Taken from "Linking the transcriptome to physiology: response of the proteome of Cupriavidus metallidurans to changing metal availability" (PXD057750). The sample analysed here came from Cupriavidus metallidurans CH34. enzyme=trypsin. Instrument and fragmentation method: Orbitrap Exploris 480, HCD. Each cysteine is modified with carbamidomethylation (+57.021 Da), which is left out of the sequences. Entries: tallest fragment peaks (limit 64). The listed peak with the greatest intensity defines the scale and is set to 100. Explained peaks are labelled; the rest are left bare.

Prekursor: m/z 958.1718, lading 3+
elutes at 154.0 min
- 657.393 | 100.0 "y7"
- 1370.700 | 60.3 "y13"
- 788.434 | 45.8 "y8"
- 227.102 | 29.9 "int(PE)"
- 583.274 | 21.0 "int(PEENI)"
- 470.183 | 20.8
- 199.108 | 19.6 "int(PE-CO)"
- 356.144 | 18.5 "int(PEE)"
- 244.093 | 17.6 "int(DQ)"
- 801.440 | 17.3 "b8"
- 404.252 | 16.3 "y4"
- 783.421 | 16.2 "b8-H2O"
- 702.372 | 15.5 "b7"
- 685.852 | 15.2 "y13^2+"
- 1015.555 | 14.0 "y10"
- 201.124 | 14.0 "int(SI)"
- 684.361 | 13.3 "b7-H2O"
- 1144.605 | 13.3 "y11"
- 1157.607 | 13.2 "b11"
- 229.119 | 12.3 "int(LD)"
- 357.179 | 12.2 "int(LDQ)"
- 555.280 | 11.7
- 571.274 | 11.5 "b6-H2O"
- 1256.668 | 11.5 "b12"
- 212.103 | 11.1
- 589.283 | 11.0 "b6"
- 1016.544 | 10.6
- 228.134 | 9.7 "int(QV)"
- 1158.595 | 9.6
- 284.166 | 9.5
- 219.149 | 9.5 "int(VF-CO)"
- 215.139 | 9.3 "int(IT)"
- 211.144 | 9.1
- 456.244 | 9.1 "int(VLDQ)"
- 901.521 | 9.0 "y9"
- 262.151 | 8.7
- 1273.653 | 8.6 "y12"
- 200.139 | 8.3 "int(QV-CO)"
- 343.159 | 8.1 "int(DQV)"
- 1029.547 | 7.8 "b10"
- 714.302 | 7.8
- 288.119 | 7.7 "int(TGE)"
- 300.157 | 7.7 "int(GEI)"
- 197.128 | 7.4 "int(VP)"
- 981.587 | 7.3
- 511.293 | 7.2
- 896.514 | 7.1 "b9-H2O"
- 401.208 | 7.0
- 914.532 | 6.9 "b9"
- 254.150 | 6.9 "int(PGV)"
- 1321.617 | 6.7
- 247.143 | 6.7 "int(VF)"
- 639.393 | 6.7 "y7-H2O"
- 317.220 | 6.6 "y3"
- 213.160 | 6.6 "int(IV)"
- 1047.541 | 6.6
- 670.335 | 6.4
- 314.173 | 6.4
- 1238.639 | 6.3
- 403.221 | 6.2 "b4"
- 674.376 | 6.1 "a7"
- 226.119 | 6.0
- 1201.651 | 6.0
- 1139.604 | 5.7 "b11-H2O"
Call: TSITGEIVLDQVFVPEENIMPGVSGLK
Posterior probability: 0.99
Elemental formula: C128H210N30O42S
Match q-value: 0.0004
Species: Cupriavidus metallidurans
Order not shown by the fragments: T1-T4, G5-E6, F13-V14, P21-V23, G25-K27